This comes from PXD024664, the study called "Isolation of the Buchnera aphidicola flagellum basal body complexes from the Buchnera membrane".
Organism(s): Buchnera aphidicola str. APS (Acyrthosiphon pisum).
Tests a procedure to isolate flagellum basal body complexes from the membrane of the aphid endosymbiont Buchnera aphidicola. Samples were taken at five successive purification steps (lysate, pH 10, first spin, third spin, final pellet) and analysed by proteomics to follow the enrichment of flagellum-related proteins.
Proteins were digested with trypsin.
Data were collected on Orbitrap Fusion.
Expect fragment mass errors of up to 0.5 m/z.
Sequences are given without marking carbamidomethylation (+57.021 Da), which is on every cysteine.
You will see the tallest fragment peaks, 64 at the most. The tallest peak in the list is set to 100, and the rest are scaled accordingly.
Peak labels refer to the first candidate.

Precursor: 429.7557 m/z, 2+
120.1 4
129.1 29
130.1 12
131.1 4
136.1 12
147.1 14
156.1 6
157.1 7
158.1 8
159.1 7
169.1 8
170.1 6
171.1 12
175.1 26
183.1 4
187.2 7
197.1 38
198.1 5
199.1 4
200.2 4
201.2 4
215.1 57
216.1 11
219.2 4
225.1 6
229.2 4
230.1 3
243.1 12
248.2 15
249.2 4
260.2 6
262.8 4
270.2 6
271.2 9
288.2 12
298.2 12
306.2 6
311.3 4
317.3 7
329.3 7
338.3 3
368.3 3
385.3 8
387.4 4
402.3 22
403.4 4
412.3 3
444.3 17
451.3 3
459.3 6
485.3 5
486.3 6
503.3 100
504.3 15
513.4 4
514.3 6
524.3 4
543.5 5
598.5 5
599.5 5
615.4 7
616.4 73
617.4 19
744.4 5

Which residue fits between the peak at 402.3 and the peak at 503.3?
Difference 101.0, in line with threonine (T) (residue mass 101.0).

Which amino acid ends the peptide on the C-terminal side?
It is arginine (R).

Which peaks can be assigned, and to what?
[(175.1, "y1"), (288.2, "y2"), (402.3, "y3"), (503.3, "y4"), (616.4, "y5"), (243.1, "b2"), (157.1, "y1-H2O"), (158.1, "y1-NH3"), (271.2, "y2-NH3"), (385.3, "y3-NH3"), (485.3, "y4-H2O"), (486.3, "y4-NH3"), (225.1, "b2-H2O"), (338.3, "b3-H2O"), (215.1, "a2"), (403.4, "y3 iso1"), (504.3, "y4 iso1"), (617.4, "y5 iso1")]

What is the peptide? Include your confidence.
EIITNLR - 0.99

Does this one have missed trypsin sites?
No missed cleavages.